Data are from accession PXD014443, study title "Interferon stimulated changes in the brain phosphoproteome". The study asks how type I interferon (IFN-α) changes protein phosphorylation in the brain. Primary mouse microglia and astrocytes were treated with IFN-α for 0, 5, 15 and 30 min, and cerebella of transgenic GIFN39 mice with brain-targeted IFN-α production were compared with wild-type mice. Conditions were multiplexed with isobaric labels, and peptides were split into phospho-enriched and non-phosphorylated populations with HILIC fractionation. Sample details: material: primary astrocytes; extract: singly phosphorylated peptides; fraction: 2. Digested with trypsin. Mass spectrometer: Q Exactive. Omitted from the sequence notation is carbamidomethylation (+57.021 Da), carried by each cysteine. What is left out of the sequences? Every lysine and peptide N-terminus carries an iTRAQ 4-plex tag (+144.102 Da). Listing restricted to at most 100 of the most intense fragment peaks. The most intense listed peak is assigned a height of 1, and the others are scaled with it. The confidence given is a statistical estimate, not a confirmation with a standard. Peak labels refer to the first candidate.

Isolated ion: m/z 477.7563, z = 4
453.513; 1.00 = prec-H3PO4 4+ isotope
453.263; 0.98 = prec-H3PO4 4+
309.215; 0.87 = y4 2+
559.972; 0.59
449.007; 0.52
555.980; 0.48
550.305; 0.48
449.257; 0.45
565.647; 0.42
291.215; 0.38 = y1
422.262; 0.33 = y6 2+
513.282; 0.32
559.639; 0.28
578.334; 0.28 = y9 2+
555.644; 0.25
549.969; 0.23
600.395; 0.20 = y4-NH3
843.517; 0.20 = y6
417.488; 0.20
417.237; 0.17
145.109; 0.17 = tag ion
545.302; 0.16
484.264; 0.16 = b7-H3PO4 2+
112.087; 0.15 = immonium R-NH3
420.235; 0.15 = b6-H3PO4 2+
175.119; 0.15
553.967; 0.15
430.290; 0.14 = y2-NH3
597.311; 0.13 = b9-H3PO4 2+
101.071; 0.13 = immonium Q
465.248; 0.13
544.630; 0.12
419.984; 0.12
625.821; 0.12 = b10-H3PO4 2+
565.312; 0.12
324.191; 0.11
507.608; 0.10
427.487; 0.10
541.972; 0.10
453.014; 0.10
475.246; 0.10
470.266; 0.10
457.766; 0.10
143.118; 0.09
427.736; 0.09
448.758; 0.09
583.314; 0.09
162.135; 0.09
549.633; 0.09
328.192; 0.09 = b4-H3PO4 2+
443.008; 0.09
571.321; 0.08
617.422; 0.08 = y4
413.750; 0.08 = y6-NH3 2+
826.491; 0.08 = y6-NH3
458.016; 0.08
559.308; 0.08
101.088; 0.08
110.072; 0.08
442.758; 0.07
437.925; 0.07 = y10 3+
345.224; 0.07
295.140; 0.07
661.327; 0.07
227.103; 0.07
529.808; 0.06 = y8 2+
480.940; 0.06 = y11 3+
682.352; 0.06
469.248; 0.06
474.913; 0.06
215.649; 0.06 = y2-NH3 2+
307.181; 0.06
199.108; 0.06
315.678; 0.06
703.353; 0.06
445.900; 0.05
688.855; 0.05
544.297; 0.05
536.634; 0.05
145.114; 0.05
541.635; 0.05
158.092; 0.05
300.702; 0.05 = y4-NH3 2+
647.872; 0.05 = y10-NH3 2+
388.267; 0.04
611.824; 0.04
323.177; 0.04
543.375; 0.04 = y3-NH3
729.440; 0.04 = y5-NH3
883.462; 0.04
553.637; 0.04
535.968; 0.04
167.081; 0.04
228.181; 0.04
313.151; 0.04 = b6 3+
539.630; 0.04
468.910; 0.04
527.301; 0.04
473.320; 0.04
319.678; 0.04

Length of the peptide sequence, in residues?
It has 13 residues.

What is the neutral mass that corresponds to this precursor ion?
1906.996 Da. Working: subtract the proton mass 1.00728 from the m/z, then multiply by 4.

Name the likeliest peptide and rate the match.
S(+79.97)RERPSQPEGLRK [0.99]

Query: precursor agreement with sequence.
The theoretical value, m/z 477.7568, yields a relative error of -1.1 ppm.

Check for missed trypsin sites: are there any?
Missed after R2 and R12; count 2.

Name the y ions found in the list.
y1, y4, y6, y8, y9, y10 and y11.

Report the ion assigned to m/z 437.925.
The m/z 437.925 peak is y10 3+, meaning the last 10 residues (RPSQPEGLRK), charge 3+.